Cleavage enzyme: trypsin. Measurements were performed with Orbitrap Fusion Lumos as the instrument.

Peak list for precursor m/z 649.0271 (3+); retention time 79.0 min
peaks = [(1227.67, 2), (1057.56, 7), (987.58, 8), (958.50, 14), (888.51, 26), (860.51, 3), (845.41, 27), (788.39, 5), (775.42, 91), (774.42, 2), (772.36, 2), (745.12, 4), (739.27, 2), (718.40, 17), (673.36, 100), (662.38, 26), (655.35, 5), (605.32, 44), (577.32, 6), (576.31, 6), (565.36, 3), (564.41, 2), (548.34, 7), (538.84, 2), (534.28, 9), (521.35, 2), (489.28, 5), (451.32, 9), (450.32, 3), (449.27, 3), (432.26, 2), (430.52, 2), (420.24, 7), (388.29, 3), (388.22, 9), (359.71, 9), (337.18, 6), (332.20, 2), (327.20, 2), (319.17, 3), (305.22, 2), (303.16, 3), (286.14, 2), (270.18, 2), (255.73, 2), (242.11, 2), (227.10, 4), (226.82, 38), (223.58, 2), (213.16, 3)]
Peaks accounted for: 319.17 y3 +SGR, 432.26 y4 +I, 489.28 y5 +G, 576.31 y6 +S, 673.36 y7 +P, 337.18 y7(2+), 788.39 y8 +D, 845.41 y9 +G, 958.50 y10 +L, 1057.56 y11 +V, 1227.67 y13 +GI, 420.24 b1 +[+304.2071]-D, 534.28 b2 +N, 605.32 b3 +A, 718.40 b4 +I, 775.42 b5 +G, 888.51 b6 +I, 987.58 b7 +V, 655.35 y7-18, 577.32 a3, 860.51 a6, 213.16 int IV, 242.11 int PSG, 270.18 int GIV, 286.14 int LGD
Putative peptide: [+304.2071]-DNAIGIVLGDPSGISGR
Confidence: 0.99
Mods: a TMTpro tag on the N-terminus; Monoisotopic mass: 1944.0601 Da; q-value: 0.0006; Measured neutral mass: 1944.059 Da; Residues whose order the peaks leave open: S15-R17